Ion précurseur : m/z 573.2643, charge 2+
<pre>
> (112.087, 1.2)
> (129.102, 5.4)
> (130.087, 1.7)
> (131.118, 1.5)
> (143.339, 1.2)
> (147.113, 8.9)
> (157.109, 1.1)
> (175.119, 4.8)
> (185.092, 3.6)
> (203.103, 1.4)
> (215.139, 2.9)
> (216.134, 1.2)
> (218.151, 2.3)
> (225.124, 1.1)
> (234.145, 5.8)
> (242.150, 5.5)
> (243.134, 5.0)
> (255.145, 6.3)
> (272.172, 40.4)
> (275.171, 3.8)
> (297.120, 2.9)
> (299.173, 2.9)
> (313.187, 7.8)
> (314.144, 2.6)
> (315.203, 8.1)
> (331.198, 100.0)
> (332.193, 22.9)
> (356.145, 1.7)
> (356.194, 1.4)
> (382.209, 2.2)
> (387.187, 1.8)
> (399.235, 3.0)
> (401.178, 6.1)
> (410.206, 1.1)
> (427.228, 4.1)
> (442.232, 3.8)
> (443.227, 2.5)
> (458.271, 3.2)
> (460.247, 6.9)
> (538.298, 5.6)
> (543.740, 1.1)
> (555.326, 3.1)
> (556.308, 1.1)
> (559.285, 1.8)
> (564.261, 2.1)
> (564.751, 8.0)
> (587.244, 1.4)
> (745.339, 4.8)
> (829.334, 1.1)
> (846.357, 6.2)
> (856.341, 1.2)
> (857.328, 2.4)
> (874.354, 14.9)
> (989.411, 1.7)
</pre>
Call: REDGEASEPR - 99%
Modified residues: none
Molecular formula: C44H72N16O20
Calculated mass: 1144.5109 Da
Error: +2.8 ppm
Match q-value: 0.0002
Source protein: Chloride intracellular channel protein 6 (CLIC6, Q96NY7)
Position in protein: 436-445
Neutral mass: 1144.514 Da
Fragment annotation: 112.087 is imm. R-NH3 | 157.109 is y1-H2O | 175.119 is y1 | 255.145 is y2-NH3 | 272.172 is y2 | 401.178 is b3 | 559.285 is y5 | 564.261 is p-H2O²⁺ | 564.751 is p-NH3²⁺ | 587.244 is b5 | 846.357 is a8 | 856.341 is b8-H2O | 857.328 is b8-NH3 | 874.354 is b8 | 989.411 is y9

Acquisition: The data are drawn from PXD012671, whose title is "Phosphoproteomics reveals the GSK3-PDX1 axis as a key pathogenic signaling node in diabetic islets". Species listed for the study: Homo sapiens and Mus musculus. Conditions of this sample: material: pancreatic islets. Proteolysis: trypsin. MS/MS on Q Exactive, fragmentation by HCD.